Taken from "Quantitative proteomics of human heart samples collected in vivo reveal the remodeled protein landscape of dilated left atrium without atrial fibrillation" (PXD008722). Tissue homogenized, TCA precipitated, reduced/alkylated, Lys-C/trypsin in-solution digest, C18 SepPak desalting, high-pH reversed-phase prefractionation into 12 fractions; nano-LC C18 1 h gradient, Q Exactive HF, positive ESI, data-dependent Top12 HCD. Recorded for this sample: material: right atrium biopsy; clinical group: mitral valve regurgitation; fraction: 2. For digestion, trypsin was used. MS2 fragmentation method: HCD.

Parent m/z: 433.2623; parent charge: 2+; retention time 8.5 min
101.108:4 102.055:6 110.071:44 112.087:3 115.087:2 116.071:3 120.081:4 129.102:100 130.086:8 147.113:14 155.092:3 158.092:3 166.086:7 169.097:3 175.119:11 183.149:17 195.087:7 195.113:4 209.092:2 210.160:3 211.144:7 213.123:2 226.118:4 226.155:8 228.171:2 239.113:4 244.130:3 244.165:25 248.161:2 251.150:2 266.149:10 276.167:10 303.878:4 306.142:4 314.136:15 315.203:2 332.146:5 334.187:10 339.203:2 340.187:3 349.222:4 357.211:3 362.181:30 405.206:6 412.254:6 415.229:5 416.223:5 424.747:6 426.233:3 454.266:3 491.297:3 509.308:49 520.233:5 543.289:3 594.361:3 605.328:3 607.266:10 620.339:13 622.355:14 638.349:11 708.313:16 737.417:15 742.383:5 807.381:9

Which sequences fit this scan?
  KVEPPAPK (prob. 99%)

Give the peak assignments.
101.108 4 a(1)
102.055 6 E immonium
110.071 44 unassigned
112.087 3 unassigned
115.087 2 unassigned
116.071 3 unassigned
120.081 4 unassigned
129.102 100 y(1)-H2O
130.086 8 y(1)-NH3
147.113 14 y(1)
155.092 3 unassigned
158.092 3 unassigned
166.086 7 unassigned
169.097 3 unassigned
175.119 11 unassigned
183.149 17 unassigned
195.087 7 unassigned
195.113 4 unassigned
209.092 2 unassigned
210.160 3 b(2)-H2O
211.144 7 b(2)-NH3
213.123 2 unassigned
226.118 4 unassigned
226.155 8 y(2)-H2O
228.171 2 b(2)
239.113 4 unassigned
244.130 3 unassigned
244.165 25 y(2)
248.161 2 unassigned
251.150 2 unassigned
266.149 10 internal PPA
276.167 10 unassigned
303.878 4 unassigned
306.142 4 unassigned
314.136 15 unassigned
315.203 2 y(3)
332.146 5 unassigned
334.187 10 unassigned
339.203 2 b(3)-H2O
340.187 3 b(3)-NH3
349.222 4 unassigned
357.211 3 b(3)
362.181 30 unassigned
405.206 6 unassigned
412.254 6 y(4)
415.229 5 unassigned
416.223 5 unassigned
424.747 6 precursor-NH3²⁺
426.233 3 unassigned
454.266 3 b(4)
491.297 3 unassigned
509.308 49 y(5)
520.233 5 unassigned
543.289 3 unassigned
594.361 3 a(6)
605.328 3 b(6)-NH3
607.266 10 unassigned
620.339 13 y(6)-H2O
622.355 14 b(6)
638.349 11 y(6)
708.313 16 unassigned
737.417 15 y(7)
742.383 5 unassigned
807.381 9 unassigned

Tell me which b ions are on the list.
b2, b3, b4 and b6.

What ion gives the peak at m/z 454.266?
The signal at m/z 454.266 is annotated b(4): the first 4 residues (KVEP), charge 1+.